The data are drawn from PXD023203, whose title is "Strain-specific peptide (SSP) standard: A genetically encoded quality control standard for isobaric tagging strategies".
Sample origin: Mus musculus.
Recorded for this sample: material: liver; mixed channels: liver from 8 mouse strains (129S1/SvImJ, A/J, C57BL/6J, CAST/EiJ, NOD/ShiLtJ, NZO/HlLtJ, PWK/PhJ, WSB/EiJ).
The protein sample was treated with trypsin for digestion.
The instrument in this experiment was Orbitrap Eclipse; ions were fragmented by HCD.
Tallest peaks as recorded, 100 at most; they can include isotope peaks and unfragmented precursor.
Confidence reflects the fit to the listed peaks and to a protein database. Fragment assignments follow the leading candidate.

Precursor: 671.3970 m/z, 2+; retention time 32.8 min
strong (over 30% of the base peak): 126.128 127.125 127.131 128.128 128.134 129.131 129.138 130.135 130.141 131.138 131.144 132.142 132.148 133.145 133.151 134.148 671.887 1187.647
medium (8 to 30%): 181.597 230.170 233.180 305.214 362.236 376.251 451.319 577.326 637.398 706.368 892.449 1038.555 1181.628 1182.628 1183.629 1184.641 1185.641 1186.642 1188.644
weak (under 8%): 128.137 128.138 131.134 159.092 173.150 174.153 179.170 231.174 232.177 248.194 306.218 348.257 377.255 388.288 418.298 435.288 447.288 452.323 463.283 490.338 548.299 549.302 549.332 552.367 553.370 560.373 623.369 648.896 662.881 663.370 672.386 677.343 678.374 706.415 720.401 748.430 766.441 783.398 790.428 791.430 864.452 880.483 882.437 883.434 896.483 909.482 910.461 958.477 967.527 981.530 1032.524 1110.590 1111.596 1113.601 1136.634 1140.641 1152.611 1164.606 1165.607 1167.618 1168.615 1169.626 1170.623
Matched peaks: none made
Rank 1: unassigned